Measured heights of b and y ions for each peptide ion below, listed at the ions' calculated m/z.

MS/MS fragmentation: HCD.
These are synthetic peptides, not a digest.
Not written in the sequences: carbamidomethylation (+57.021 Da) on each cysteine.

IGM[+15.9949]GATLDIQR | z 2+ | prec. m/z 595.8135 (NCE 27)
(171.113,0.09) b2;
(175.119,0.09) y1;
(303.178,0.12) y2;
(318.148,0.22) b3;
(373.214,0.01) y6++;
(375.170,0.05) b4;
(416.262,0.18) y3;
(437.243,0.01) y8++;
(446.207,0.13) b5;
(510.761,0.37) y9++;
(531.289,0.34) y4;
(539.271,0.24) y10++;
(547.254,0.04) b6;
(644.373,0.36) y5;
(660.339,0.02) b7;
(745.420,0.85) y6;
(775.365,0.04) b8;
(816.457,0.24) y7;
(873.479,1.00) y8;
(888.450,0.01) b9;
(1016.508,0.01) b10;
(1020.514,0.06) y9;
(1077.536,0.27) y10

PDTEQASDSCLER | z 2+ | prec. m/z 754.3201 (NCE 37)
(175.119,0.38) y1;
(213.087,0.97) b2;
(304.162,0.09) y2;
(314.135,0.45) b3;
(417.246,0.08) y3;
(443.177,0.20) b4;
(571.236,0.10) b5;
(577.276,0.08) y4;
(642.273,0.02) b6;
(664.308,0.96) y5;
(779.335,0.23) y6;
(866.367,0.78) y7;
(937.404,1.00) y8;
(1065.463,0.50) y9;
(1194.505,0.29) y10;
(1295.553,0.35) y11;
(1410.580,0.29) y12

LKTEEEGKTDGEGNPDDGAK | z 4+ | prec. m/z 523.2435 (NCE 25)
(147.113,0.01) y1;
(242.186,0.05) b2;
(275.171,0.04) y3;
(301.163,0.02) b5++;
(301.643,1.00) y6++;
(358.664,0.04) y7++;
(365.685,0.05) b6++;
(390.198,0.08) y4;
(439.877,0.06) b12+++;
(458.884,0.07) b13+++;
(496.899,0.09) b14+++;
(497.218,0.04) y15+++;
(505.225,0.12) y5;
(566.280,0.04) b10++;
(588.244,0.08) y12++;
(594.791,0.07) b11++;
(601.319,0.03) b5;
(602.278,0.94) y6;
(659.312,0.26) b12++;
(687.823,0.47) b13++;
(716.321,0.02) y7;
(730.362,0.04) b6;
(744.844,0.34) b14++

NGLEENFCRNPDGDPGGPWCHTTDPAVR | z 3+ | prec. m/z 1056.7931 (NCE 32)
(172.072,0.07) b2;
(175.119,0.11) y1;
(285.156,0.07) b3;
(414.198,0.02) b4;
(442.277,1.00) y4;
(528.748,0.03) y9++;
(557.304,0.01) y5;
(658.352,0.03) y6;
(670.314,0.07) y11++;
(698.825,0.03) y12++;
(727.336,0.01) y13++;
(759.400,0.10) y7;
(775.862,0.39) y14++;
(804.352,0.02) b7;
(861.886,0.02) y16++;
(896.458,0.12) y8;
(1120.484,0.02) b9;
(1205.490,0.02) b21++;
(1234.527,0.03) b10;
(1242.568,0.01) y10;
(1339.621,0.02) y11;
(1364.051,0.02) b24++;
(1446.607,0.06) b12;
(1550.717,0.05) y14;
(1618.655,0.16) b14

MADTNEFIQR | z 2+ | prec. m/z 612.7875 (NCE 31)
(175.119,0.24) y1;
(203.085,0.44) b2;
(303.178,0.30) y2;
(318.112,0.26) b3;
(403.711,0.01) y6++;
(416.262,0.29) y3;
(419.159,0.06) b4;
(454.235,0.02) y7++;
(511.749,0.01) y8++;
(533.202,0.02) b5;
(563.330,0.58) y4;
(662.245,0.03) b6;
(692.373,0.37) y5;
(806.416,0.52) y6;
(809.313,0.01) b7;
(907.463,0.51) y7;
(922.398,0.01) b8;
(1022.490,1.00) y8;
(1093.527,0.50) y9

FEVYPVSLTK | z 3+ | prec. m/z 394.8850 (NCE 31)
(147.113,0.50) y1;
(248.160,0.36) y2;
(277.118,1.00) b2;
(322.703,0.14) y6++;
(376.187,0.72) b3;
(448.277,0.84) y4;
(539.250,0.16) b4;
(547.345,0.12) y5;
(644.398,0.19) y6

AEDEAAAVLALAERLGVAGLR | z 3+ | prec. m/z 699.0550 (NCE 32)
(175.119,0.08) y1;
(201.087,0.34) b2;
(316.114,0.35) b3;
(345.224,0.01) y3;
(416.262,0.02) y4;
(421.272,0.05) y8++;
(445.157,0.06) b4;
(485.793,0.02) y9++;
(516.194,0.06) b5;
(521.312,0.05) y10++;
(572.352,0.03) y6;
(577.854,0.08) y11++;
(587.231,0.04) b6;
(613.372,0.20) y12++;
(658.268,0.03) b7;
(669.914,0.43) y13++;
(685.436,0.03) y7;
(719.449,0.47) y14++;
(754.967,0.81) y15++;
(757.336,0.01) b8;
(790.486,0.96) y16++;
(826.004,0.76) y17++;
(841.537,0.01) y8;
(890.526,0.30) y18++;
(948.039,1.00) y19++;
(1012.560,0.03) y20++

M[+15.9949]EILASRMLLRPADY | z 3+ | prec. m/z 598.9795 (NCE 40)
(182.081,0.47) y1;
(277.085,0.28) b2;
(297.108,0.12) y2;
(368.145,0.01) y3;
(390.169,0.23) b3;
(465.198,0.20) y4;
(567.808,0.03) y9++;
(611.324,0.15) y10++;
(646.843,0.50) y11++;
(703.385,1.00) y12++;
(734.383,0.18) y6;
(759.927,0.47) y13++;
(824.448,0.15) y14++;
(847.467,0.09) y7;
(978.508,0.11) y8